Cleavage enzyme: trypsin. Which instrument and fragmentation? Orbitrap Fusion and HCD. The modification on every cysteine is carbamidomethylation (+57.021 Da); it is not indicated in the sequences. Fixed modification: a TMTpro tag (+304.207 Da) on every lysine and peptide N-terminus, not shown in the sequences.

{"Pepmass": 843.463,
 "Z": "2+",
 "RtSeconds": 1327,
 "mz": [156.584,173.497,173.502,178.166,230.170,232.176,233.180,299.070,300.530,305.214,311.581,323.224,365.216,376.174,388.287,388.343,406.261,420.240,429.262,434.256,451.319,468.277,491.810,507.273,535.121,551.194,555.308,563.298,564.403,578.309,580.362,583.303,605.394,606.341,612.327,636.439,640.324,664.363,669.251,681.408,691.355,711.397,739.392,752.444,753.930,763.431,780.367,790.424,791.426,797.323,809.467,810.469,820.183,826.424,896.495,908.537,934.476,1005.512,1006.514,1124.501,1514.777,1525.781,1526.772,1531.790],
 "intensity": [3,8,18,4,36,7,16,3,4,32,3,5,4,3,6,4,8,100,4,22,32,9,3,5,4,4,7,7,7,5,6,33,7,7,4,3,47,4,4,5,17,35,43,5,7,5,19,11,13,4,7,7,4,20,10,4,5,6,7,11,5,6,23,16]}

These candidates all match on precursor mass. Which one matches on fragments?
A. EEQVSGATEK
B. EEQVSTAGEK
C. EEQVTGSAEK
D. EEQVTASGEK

Best fit: A
Per candidate, the matched b and y ions number 12 for A, 8 for B, 7 for C and 7 for D.

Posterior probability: 99%
Peak labels: 305.21: tag ion; 406.26: a1; 434.26: b1; 451.32: y1; 563.30: b2; 580.36: y2; 681.41: y3; 691.36: b3; 752.44: y4; 790.42: b4; 809.47: y5; 810.47: y5 13C; 896.50: y6; 934.48: b6; 1005.51: b7